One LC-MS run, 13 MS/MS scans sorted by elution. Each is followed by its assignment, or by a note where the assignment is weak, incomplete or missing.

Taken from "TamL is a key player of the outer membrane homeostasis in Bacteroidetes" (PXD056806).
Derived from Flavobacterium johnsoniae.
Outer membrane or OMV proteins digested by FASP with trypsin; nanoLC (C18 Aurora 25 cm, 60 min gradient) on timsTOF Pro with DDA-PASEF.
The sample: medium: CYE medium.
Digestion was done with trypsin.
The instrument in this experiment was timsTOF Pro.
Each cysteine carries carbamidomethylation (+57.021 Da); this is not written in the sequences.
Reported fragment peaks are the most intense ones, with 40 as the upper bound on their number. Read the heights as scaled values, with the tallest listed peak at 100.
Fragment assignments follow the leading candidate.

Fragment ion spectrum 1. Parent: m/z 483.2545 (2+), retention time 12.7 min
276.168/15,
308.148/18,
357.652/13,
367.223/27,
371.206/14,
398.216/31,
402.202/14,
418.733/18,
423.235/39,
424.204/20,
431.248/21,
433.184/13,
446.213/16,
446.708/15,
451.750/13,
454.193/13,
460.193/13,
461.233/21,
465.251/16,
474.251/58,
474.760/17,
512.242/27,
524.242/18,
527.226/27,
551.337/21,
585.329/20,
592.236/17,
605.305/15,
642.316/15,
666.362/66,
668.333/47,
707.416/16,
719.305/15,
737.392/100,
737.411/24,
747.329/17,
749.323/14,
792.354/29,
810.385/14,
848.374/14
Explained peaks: 276.168: y2, 418.733: y7 2+, 423.235: y3, 474.251: parent-H2O 2+, 551.337: y4, 666.362: y5, 737.392: y6
Best match: EVADKFTR
Conf.: probable, 95%
Other possibilities: none close
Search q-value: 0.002

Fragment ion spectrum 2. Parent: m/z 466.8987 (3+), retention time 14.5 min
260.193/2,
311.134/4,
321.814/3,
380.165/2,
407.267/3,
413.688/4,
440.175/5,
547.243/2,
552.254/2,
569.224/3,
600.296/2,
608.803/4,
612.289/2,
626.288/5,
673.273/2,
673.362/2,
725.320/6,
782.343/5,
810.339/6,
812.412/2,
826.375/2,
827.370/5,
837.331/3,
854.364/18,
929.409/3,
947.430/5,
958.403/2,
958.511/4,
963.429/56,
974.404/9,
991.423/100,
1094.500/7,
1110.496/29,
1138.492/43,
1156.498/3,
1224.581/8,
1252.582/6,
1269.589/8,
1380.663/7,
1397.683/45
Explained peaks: nothing assigned
Best match: unassigned

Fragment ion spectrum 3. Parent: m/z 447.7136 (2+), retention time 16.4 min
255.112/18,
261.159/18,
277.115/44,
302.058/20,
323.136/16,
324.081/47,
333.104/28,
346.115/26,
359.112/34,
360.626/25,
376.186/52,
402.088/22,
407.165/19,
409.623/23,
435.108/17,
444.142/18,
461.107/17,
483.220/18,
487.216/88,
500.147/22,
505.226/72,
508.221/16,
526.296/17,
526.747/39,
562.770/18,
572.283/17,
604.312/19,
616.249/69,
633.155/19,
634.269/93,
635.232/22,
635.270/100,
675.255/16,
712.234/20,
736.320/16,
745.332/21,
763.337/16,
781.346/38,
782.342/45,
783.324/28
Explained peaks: nothing assigned
Best match: no reliable match

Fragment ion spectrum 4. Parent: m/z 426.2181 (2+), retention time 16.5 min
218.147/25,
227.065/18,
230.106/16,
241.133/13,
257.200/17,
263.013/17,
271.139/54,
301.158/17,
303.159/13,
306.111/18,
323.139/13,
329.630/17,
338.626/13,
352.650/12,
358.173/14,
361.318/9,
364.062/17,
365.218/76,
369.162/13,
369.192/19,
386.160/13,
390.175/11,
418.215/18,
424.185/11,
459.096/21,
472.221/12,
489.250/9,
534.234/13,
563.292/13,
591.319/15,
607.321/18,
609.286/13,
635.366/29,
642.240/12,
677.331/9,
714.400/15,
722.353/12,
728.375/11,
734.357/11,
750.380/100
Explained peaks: nothing assigned
Best match: unassigned

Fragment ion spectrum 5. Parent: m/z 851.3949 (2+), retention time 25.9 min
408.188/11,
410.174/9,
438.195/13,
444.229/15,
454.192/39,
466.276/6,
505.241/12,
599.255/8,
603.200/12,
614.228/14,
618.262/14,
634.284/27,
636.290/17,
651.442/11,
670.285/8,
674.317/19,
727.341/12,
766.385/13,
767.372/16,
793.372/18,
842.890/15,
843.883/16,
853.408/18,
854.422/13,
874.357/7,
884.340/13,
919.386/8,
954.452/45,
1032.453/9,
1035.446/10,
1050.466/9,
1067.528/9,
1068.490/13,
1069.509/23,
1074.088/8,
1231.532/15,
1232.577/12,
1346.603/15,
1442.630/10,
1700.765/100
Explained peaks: nothing assigned
Best match: unidentified

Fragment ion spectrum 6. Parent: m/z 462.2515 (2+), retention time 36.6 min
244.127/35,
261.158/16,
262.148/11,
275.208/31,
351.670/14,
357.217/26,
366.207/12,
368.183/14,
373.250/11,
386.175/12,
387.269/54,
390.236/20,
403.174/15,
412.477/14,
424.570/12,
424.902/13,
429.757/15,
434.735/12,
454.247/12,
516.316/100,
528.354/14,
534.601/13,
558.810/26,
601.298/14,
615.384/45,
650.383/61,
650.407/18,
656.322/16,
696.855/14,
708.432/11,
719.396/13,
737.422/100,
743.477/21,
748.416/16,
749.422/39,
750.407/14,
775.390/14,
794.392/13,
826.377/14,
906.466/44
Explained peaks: 275.208: y2, 390.236: y3, 403.174: b3-H2O, 650.383: y5, 719.396: y6-H2O, 737.422: y6
Best match: WSFIDKK
Conf.: favoured, 70%
Other possibilities: none close
Looks chimeric with: LHQFDKVEIVR, 3+, precursor 461.93. Ions: 387.269: y3, 516.316: y4, 615.384: y5, 743.477: y6

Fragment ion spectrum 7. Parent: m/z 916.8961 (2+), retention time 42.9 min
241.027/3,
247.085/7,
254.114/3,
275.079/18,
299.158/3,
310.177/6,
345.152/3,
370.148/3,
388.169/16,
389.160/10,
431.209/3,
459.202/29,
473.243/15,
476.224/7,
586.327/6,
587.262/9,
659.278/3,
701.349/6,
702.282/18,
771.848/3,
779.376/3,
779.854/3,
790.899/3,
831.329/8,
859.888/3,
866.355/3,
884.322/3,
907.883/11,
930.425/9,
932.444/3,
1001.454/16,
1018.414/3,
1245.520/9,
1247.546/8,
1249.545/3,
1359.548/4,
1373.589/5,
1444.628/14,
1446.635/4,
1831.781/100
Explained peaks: 247.085: a2, 275.079: b2, 310.177: y2, 370.148: b3-H2O, 388.169: b3, 431.209: a4, 459.202: b4, 473.243: y3, 586.327: y4, 587.262: b5, 701.349: y5, 702.282: b6, 831.329: b7, 907.883: parent-NH3 2+, 930.425: y7, 1001.454: y8, 1245.520: y10, 1359.548: b12, 1373.589: y11, 1444.628: y12, 1831.781: parent
Best match: NCLAQDEANDDLYYK picked at isotope +1
Conf.: probable, 90%
Other possibilities: none close

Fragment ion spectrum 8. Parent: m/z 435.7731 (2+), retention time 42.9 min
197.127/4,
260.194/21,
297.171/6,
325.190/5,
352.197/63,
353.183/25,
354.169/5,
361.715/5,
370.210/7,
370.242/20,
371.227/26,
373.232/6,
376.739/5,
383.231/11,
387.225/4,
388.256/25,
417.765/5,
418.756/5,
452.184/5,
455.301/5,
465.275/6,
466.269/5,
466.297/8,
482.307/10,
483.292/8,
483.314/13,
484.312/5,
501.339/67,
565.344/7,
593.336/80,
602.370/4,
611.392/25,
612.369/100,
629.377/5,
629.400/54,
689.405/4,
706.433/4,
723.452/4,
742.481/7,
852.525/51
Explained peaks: 260.194: y2, 352.197: b3-H2O, 353.183: b3-NH3, 370.210: b3, 370.242: y3-H2O, 371.227: y3-NH3, 388.256: y3, 455.301: a4, 466.269: b4-NH3, 483.292: b4, 484.312: y4-NH3, 501.339: y4, 593.336: b5-H2O, 612.369: y5-NH3, 629.400: y5, 742.481: y6
Best match: QIQLQLK
Conf.: probable, 95%
Other possibilities: none close
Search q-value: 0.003

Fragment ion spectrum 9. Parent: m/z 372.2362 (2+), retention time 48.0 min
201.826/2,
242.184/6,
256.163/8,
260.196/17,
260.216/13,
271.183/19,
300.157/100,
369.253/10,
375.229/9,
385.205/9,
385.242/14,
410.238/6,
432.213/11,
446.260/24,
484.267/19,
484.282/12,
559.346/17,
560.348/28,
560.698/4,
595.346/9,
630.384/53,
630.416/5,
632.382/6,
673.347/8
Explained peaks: 260.196: y2, 300.157: internal LAD, 369.253: b4, 375.229: y3, 446.260: y4, 484.282: b5, 559.346: y5, 630.384: y6
Best match: LALADLK
Conf.: probable, 90%
Other possibilities: none close
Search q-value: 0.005

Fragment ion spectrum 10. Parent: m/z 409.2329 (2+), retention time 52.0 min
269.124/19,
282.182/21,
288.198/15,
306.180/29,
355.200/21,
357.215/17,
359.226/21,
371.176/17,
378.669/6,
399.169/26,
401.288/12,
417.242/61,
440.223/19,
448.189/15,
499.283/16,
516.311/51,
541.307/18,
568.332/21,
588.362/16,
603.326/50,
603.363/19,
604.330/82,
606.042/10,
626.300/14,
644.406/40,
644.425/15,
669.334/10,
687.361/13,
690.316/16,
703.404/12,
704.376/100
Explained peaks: nothing assigned
Best match: no reliable match

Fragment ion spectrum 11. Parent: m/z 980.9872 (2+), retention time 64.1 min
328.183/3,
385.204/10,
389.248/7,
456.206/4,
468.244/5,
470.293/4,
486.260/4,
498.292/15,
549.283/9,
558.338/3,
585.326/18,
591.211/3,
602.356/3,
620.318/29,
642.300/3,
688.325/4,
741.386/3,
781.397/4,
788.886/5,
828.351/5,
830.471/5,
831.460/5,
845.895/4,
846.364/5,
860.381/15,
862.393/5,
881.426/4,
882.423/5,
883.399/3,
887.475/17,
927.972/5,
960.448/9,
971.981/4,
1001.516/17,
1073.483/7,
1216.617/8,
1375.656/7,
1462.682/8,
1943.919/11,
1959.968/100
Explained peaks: nothing assigned
Best match: unknown
Seems to contain ions of: VVADISCDVNGPIACTIR, 2+, precursor 980.49. Ions: 389.248: y3, 498.292: b5, 549.283: y4, 585.326: b6, 620.318: y5, 860.381: b8, 887.475: y8, 1001.516: y9, 1462.682: y13

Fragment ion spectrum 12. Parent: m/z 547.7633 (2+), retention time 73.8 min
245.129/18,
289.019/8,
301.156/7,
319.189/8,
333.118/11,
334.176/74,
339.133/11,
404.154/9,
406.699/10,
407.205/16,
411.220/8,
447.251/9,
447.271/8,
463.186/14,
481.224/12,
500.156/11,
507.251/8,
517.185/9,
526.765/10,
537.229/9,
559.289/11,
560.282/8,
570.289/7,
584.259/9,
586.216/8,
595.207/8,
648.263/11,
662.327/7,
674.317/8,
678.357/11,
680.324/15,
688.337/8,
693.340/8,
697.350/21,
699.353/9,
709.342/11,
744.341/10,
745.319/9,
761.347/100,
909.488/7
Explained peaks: nothing assigned
Best match: no reliable match

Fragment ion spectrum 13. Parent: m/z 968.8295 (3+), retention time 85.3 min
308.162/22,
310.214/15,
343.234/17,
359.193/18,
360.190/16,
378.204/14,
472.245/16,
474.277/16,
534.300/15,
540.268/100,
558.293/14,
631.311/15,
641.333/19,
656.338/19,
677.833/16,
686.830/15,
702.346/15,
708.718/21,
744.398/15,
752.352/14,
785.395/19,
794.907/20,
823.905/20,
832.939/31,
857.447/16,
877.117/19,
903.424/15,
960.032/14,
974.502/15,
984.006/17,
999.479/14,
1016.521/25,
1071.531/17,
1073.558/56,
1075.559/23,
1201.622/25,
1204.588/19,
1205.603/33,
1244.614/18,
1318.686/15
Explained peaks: nothing assigned
Best match: none found